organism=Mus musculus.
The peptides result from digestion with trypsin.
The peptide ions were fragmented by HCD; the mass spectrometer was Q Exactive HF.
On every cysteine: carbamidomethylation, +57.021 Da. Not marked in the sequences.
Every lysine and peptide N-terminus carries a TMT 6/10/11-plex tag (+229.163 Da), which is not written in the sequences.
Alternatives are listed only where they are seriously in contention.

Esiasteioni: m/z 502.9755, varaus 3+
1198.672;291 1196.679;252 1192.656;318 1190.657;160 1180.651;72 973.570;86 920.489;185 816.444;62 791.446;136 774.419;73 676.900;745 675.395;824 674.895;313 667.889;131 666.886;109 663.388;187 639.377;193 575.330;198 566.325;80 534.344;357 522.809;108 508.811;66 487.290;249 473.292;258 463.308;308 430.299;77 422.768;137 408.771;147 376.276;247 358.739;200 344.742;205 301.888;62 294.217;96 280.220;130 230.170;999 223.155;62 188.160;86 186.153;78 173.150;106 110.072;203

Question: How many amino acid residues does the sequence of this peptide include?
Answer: Length: 7 residues.

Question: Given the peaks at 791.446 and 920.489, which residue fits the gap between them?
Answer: It works out to 129.043, which fits glutamate (E) (residue mass 129.043).

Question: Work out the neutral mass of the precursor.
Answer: 1505.905 Da, the result of (m/z minus 1.00728) times 3.

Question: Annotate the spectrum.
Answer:
  376.28 y1+ +K
  463.31 y2+ +S
  534.34 y3+ +A
  663.39 y4+ +E
  791.45 y5+ +Q
  920.49 y6+ +E
  294.22 b1++ +K
  358.74 b2++ +E
  422.77 b3++ +Q
  973.57 b4+ +E
  487.29 b4++
  522.81 b5++ +A
  566.33 b6++ +S
  223.16 y2-H2O++
  774.42 y5-NH3+
  230.17 tag ion

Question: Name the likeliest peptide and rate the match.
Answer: KEQEASK [99%]

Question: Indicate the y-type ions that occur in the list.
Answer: y1, y2, y3, y4, y5 and y6.

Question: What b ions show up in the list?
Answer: b1, b2, b3, b4, b5 and b6.

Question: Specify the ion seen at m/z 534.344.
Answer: The ion at m/z 534.344 is y3+, corresponding to the last 3 residues (ASK), charge 1+.

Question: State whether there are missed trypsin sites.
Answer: Yes; the enzyme missed 1, after K1.